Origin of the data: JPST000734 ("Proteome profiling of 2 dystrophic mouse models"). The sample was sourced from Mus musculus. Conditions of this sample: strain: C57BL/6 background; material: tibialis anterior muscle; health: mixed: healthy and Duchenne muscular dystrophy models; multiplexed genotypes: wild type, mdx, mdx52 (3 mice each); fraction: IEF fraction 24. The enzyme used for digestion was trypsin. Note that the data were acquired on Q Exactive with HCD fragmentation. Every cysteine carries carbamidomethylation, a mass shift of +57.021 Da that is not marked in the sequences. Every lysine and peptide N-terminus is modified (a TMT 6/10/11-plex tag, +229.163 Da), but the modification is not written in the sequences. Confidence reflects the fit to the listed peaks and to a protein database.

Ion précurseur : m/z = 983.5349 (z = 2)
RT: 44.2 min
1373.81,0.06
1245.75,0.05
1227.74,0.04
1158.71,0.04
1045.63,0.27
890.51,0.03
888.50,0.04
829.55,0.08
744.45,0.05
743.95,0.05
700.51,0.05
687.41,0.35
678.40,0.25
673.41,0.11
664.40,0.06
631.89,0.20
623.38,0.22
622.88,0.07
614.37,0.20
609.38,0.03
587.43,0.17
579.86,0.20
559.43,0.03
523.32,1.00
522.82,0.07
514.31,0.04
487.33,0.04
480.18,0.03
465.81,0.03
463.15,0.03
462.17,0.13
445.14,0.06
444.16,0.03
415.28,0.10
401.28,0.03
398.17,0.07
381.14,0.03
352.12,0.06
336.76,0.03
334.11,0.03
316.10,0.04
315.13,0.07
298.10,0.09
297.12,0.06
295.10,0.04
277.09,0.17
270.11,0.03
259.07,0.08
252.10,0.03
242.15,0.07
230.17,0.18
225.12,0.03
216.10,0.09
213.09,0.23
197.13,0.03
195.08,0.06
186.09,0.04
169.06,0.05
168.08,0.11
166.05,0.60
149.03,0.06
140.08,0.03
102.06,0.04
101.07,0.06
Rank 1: KLETDISQIQGEM(ox)
Estimated confidence: 0.99
Also possible: none
Chemical formula: C78[13C]8H146N18[15N]2O29S
Mass error: +3.0 ppm
Matched intensity: 56%
Bonds covered: 11 of 12
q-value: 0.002
Measured neutral mass: 1965.055 Da
Specificity: one end was not made by the enzyme
Residues the ladder does not order: T4-D5
Annotated peaks:
m/z 166.05: y1 +M(ox)
m/z 295.10: y2 +E
m/z 352.12: y3 +G
m/z 480.18: y4 +Q
m/z 587.43: b1 +K
m/z 700.51: b2 +L
m/z 829.55: b3 +E
m/z 1045.63: b5 +TD
m/z 1158.71: b6 +I
m/z 579.86: b6 2+
m/z 1245.75: b7 +S
m/z 623.38: b7 2+
m/z 1373.81: b8 +Q
m/z 687.41: b8 2+
m/z 743.95: b9 2+ +I
m/z 277.09: y2-H2O
m/z 334.11: y3-H2O
m/z 462.17: y4-H2O
m/z 463.15: y4-NH3
m/z 1227.74: b7-H2O
m/z 614.37: b7-H2O 2+
m/z 678.40: b8-H2O 2+
m/z 559.43: a1
m/z 186.09: int(QG)
m/z 216.10: int(SQ)
m/z 242.15: int(QI)
m/z 297.12: int(QGE-H2O)
m/z 315.13: int(QGE)
m/z 101.07: imm(Q)
m/z 102.06: imm(E)
m/z 230.17: cleaved tag
m/z 744.45: b9 2+ isotope